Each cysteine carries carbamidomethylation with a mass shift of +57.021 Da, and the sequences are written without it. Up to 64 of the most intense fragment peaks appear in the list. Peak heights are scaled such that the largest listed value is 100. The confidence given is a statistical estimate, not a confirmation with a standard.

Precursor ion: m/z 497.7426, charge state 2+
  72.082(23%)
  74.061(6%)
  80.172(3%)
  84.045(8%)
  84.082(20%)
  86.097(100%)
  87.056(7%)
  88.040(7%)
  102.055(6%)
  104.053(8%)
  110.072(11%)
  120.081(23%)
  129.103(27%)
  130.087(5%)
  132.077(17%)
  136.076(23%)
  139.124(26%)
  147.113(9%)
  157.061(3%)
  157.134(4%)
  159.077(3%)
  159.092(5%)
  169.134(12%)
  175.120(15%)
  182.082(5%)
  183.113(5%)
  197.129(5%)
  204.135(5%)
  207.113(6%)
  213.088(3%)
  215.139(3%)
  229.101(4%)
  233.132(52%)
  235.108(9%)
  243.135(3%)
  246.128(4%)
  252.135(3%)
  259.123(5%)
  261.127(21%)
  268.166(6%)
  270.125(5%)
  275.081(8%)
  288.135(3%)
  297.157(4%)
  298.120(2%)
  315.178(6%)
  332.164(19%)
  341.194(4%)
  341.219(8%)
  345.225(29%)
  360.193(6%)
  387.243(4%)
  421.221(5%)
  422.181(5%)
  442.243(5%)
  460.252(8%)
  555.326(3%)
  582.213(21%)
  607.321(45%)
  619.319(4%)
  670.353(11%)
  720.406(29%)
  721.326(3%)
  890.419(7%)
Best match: NCIFDGIR
Certainty: confident
Could also be: none close
Modified residues: only the fixed ones | Monoisotopic mass: 993.4702 Da | Precursor error: +0.4 ppm | Share of listed intensity explained: 37% | Bond coverage: 5 of 7 | Order not fixed by the main ion series: N1-C2, G6-I7
Explained peaks:
- 86.097: Imm-L/I
- 87.056: a1
- 88.040: Imm-D
- 120.081: Imm-F
- 175.120: y1
- 275.081: b2
- 345.225: y3
- 442.243: y4-H2O
- 460.252: y4
- 607.321: y5
- 720.406: y6

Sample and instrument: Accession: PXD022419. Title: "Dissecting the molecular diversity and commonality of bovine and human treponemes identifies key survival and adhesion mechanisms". Sample details: organism: Treponema phagedenis; material: cell pellet. Proteins were digested with trypsin. Note that the instrument was Q Exactive.